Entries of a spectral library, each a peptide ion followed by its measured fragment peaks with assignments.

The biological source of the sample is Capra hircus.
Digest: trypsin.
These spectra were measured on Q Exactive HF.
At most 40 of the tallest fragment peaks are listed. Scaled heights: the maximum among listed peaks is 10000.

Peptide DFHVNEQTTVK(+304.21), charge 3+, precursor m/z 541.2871
(101.071,2212) = Imm-Q,
(102.055,2148) = Imm-E,
(110.071,9106) = Imm-H,
(129.066,986),
(129.102,856),
(130.087,1467),
(139.087,1096),
(145.100,919),
(147.109,1188),
(157.098,944),
(159.105,1078),
(163.111,816),
(167.081,1174),
(173.128,1995),
(175.120,807),
(185.092,1790),
(201.182,3997),
(203.184,2524),
(205.190,1603),
(209.140,1248) = internal HV-CO,
(215.122,772),
(219.193,2749),
(221.195,1721),
(223.202,910),
(235.108,1796) = a2,
(237.135,1298) = internal HV,
(285.135,1182) = internal FH,
(305.209,1252),
(371.663,838) = b6++,
(382.150,2212) = b3-H2O,
(400.161,9893) = b3,
(440.277,919),
(451.314,10000) = y1,
(480.221,950) = internal HVNE,
(499.230,3533) = b4,
(550.383,3379) = y2,
(613.273,3120) = b5,
(651.430,1213) = y3,
(742.315,2598) = b6,
(759.339,899)
Estimated confidence: high